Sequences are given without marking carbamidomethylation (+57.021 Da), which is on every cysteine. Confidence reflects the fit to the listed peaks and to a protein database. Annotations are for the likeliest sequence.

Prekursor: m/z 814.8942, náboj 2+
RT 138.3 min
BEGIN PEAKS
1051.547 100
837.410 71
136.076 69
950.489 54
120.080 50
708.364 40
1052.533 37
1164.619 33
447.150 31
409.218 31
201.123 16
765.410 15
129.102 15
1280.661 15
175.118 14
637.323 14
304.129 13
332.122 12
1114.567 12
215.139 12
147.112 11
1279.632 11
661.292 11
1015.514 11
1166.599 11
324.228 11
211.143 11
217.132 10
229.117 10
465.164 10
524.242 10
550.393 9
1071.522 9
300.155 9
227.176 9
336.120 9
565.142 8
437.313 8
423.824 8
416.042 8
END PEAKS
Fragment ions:
y1 175.118
y3 409.218
y4 524.242
y5 637.323
y6 708.364
y7 837.410
y8 950.489
y9 1051.547
y10 1164.619
y11 1279.632
b4 465.164
b3-H2O 332.122
b4-H2O 447.150
b6-H2O 661.292
internal-DL-CO 201.123
internal-LT 215.139
internal-DL 229.117
internal-ALD 300.155
internal-GYD 336.120
Imm-F 120.080
Imm-Y 136.076
Sequences that fit:
#1 EGYDLTIEALDSFR | high
PTMs: none
Precursor error: +0.5 ppm
Intensity explained: 73%
Bond coverage: 10 of 13
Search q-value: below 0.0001

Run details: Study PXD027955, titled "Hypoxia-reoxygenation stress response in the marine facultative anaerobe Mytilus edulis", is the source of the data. Sampled organism(s): Mytilus edulis. Sample details: material: digestive gland mitochondria; extract: phosphoprotein enrichment; treatment: normoxic control. enzyme=trypsin. Instrument: Q Exactive.